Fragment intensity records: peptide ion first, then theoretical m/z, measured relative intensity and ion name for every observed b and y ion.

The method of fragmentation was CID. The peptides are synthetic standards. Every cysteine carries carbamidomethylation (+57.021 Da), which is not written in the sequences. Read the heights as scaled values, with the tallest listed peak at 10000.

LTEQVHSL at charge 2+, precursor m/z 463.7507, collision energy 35
> [215.139]=3428 "b(2)"
> [219.134]=571 "y(2)"
> [344.182]=286 "b(3)"
> [354.687]=143 "b(6)²⁺"
> [356.193]=1857 "y(3)"
> [356.685]=1000 "y(6)²⁺"
> [398.203]=1285 "b(7)²⁺"
> [407.209]=2285 "y(7)²⁺"
> [455.261]=6714 "y(4)"
> [472.240]=428 "b(4)"
> [571.309]=714 "b(5)"
> [583.320]=1857 "y(5)"
> [708.367]=857 "b(6)"
> [712.362]=10000 "y(6)"
> [795.400]=428 "b(7)"
> [813.410]=2142 "y(7)"

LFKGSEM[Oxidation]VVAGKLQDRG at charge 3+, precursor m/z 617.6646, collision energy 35
> [232.140]=577 "y(2)"
> [261.160]=962 "b(2)"
> [294.659]=385 "y(5)²⁺"
> [347.167]=385 "y(3)"
> [358.706]=577 "y(6)²⁺"
> [387.217]=1154 "y(7)²⁺"
> [389.255]=577 "b(3)"
> [405.197]=385 "b(7)²⁺"
> [422.735]=1346 "y(8)²⁺"
> [446.276]=577 "b(4)"
> [454.731]=1538 "b(8)²⁺"
> [472.270]=962 "y(9)²⁺"
> [475.226]=1154 "y(4)"
> [504.265]=1154 "b(9)²⁺"
> [521.804]=385 "y(10)²⁺"
> [539.784]=1154 "b(10)²⁺"
> [568.294]=769 "b(11)²⁺"
> [588.310]=2116 "y(5)"
> [595.322]=3654 "y(11)²⁺"
> [659.843]=577 "y(12)²⁺"
> [662.351]=385 "b(6)"
> [688.884]=1538 "b(13)²⁺"
> [703.359]=1346 "y(13)²⁺"
> [716.405]=769 "y(6)"
> [731.870]=10000 "y(14)²⁺"
> [752.913]=192 "b(14)²⁺"
> [773.426]=2500 "y(7)"
> [795.917]=5577 "y(15)²⁺"
> [809.386]=385 "b(7)"
> [810.427]=2693 "b(15)²⁺"
> [844.464]=2884 "y(8)"
> [869.451]=1154 "y(16)²⁺"
> [908.455]=962 "b(8)"
> [943.532]=577 "y(9)"
> [1007.523]=577 "b(9)"
> [1078.560]=385 "b(10)"

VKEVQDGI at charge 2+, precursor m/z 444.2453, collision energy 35
> [132.102]=769 "y(1)"
> [189.123]=1794 "y(2)"
> [228.171]=6665 "b(2)"
> [304.150]=3845 "y(3)"
> [357.213]=2307 "b(3)"
> [378.698]=2820 "b(7)²⁺"
> [432.209]=9229 "y(4)"
> [456.282]=6665 "b(4)"
> [531.277]=1538 "y(5)"
> [584.340]=8203 "b(5)"
> [660.320]=10000 "y(6)"
> [699.367]=3333 "b(6)"
> [756.389]=5127 "b(7)"
> [788.415]=1282 "y(7)"

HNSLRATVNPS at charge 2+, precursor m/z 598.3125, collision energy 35
> [203.103]=1801 "y(2)"
> [252.109]=1000 "b(2)"
> [317.146]=700 "y(3)"
> [339.141]=100 "b(3)"
> [416.214]=200 "y(4)"
> [440.243]=500 "b(8)²⁺"
> [452.225]=100 "b(4)"
> [497.265]=10000 "b(9)²⁺"
> [517.262]=300 "y(5)"
> [529.783]=300 "y(10)²⁺"
> [545.791]=2500 "b(10)²⁺"
> [608.326]=200 "b(5)"
> [679.363]=300 "b(6)"
> [744.400]=300 "y(7)"
> [780.411]=400 "b(7)"
> [857.484]=600 "y(8)"
> [879.480]=2500 "b(8)"
> [944.516]=2300 "y(9)"
> [993.522]=5298 "b(9)"
> [1058.559]=2200 "y(10)"

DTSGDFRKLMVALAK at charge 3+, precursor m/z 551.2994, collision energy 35
> [217.082]=400 "b(2)"
> [218.150]=100 "y(2)"
> [373.236]=100 "y(7)²⁺"
> [402.271]=200 "y(4)"
> [437.283]=100 "y(8)²⁺"
> [476.162]=400 "b(5)"
> [501.340]=900 "y(5)"
> [510.759]=700 "b(9)²⁺"
> [515.334]=300 "y(9)²⁺"
> [576.279]=100 "b(10)²⁺"
> [588.868]=1801 "y(10)²⁺"
> [623.231]=200 "b(6)"
> [632.380]=700 "y(6)"
> [646.381]=700 "y(11)²⁺"
> [661.332]=200 "b(12)²⁺"
> [674.892]=1500 "y(12)²⁺"
> [717.874]=200 "b(13)²⁺"
> [718.408]=10000 "y(13)²⁺"
> [745.464]=400 "y(7)"
> [753.393]=400 "b(14)²⁺"
> [768.932]=200 "y(14)²⁺"

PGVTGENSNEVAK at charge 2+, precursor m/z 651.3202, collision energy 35
> [218.150]=1100 "y(2)"
> [254.150]=2100 "b(3)"
> [317.218]=1400 "y(3)"
> [355.198]=1100 "b(4)"
> [381.193]=200 "y(7)²⁺"
> [412.219]=300 "b(5)"
> [446.261]=600 "y(4)"
> [524.749]=700 "y(10)²⁺"
> [541.262]=2300 "b(6)"
> [560.304]=800 "y(5)"
> [574.283]=700 "y(11)²⁺"
> [742.337]=200 "b(8)"
> [761.379]=4700 "y(7)"
> [856.380]=500 "b(9)"
> [890.421]=1899 "y(8)"
> [947.443]=9199 "y(9)"
> [985.422]=1801 "b(10)"
> [1048.491]=10000 "y(10)"
> [1084.491]=2700 "b(11)"
> [1147.559]=1000 "y(11)"
> [1155.528]=1600 "b(12)"
> [1204.580]=1600 "y(12)"

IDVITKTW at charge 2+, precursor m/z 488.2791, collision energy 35
> [205.097]=3501 "y(1)"
> [229.118]=5498 "b(2)"
> [306.145]=1600 "y(2)"
> [328.187]=5698 "b(3)"
> [374.224]=1500 "y(6)²⁺"
> [386.234]=600 "b(7)²⁺"
> [431.737]=300 "y(7)²⁺"
> [434.240]=2000 "y(3)"
> [441.271]=2900 "b(4)"
> [535.287]=9102 "y(4)"
> [542.318]=900 "b(5)"
> [648.372]=9702 "y(5)"
> [670.413]=1200 "b(6)"
> [747.440]=10000 "y(6)"
> [771.461]=5400 "b(7)"
> [862.467]=1500 "y(7)"

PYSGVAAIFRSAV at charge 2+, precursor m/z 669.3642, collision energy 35
> [261.123]=900 "b(2)"
> [348.155]=1300 "b(3)"
> [405.177]=800 "b(4)"
> [432.257]=1000 "y(4)"
> [467.279]=200 "y(9)²⁺"
> [495.790]=300 "y(10)²⁺"
> [504.245]=4399 "b(5)"
> [531.790]=1300 "b(10)²⁺"
> [539.306]=700 "y(11)²⁺"
> [575.282]=2500 "b(6)"
> [579.325]=3501 "y(5)"
> [610.825]=9199 "b(12)²⁺"
> [620.838]=3501 "y(12)²⁺"
> [646.320]=3701 "b(7)"
> [692.409]=3301 "y(6)"
> [759.404]=1801 "b(8)"
> [763.446]=3501 "y(7)"
> [834.483]=10000 "y(8)"
> [906.472]=600 "b(9)"
> [933.552]=1300 "y(9)"
> [990.573]=1500 "y(10)"
> [1062.573]=200 "b(10)"
> [1077.605]=3899 "y(11)"
> [1149.605]=100 "b(11)"
> [1220.642]=200 "b(12)"
> [1240.668]=400 "y(12)"

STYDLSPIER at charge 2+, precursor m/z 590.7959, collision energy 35
> [189.087]=400 "b(2)"
> [304.162]=200 "y(2)"
> [352.150]=200 "b(3)"
> [467.177]=1300 "b(4)"
> [496.756]=4500 "y(8)²⁺"
> [514.298]=4900 "y(4)"
> [547.280]=200 "y(9)²⁺"
> [580.261]=3101 "b(5)"
> [601.330]=10000 "y(5)"
> [667.293]=1899 "b(6)"
> [714.414]=2400 "y(6)"
> [829.441]=2800 "y(7)"
> [877.430]=100 "b(8)"
> [992.505]=2900 "y(8)"
> [1006.473]=300 "b(9)"

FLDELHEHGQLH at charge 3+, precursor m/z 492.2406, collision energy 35
> [156.077]=100 "y(1)"
> [261.160]=600 "b(2)"
> [376.187]=100 "b(3)"
> [429.204]=300 "y(7)²⁺"
> [454.241]=100 "y(4)"
> [550.268]=400 "y(9)²⁺"
> [591.300]=100 "y(5)"
> [607.781]=10000 "y(10)²⁺"
> [660.323]=200 "b(11)²⁺"
> [664.323]=1400 "y(11)²⁺"